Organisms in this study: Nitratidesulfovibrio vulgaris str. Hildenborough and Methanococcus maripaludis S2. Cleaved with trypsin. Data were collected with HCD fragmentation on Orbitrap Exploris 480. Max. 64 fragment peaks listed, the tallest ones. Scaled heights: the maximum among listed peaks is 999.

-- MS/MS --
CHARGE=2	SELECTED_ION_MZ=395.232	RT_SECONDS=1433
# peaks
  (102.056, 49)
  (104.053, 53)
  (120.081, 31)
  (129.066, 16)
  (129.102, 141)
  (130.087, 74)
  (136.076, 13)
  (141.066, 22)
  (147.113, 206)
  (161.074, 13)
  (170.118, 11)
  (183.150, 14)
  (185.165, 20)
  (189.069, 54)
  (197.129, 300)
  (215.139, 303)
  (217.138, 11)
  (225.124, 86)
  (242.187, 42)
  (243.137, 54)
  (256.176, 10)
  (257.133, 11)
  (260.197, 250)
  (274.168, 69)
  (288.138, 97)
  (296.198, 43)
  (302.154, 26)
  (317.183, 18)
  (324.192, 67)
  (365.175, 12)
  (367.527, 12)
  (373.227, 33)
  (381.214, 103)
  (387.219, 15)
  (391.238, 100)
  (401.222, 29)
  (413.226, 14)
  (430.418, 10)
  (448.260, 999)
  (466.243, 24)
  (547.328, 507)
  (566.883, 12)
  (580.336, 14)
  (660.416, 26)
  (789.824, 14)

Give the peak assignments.
147.11 y1 +K, 260.20 y2 +L, 391.24 y3 +M, 448.26 y4 +G, 547.33 y5 +V, 274.17 y5 2+, 660.42 y6 +L, 243.14 b2 +EL, 129.10 y1-H2O, 130.09 y1-NH3, 242.19 y2-H2O, 373.23 y3-H2O, 225.12 b2-H2O, 324.19 b3-H2O, 381.21 b4-H2O, 102.06 a1, 215.14 a2, 161.07 internal GM-CO, 189.07 internal GM, 288.14 internal VGM, 302.15 internal GML, 401.22 internal LVGM, 104.05 immonium M

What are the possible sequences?
ELVGMLK (99%)

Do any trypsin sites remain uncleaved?
Zero missed sites.

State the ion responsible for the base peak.
You are looking at y4 at m/z 448.260, which corresponds to the last 4 residues (GMLK), charge 1+.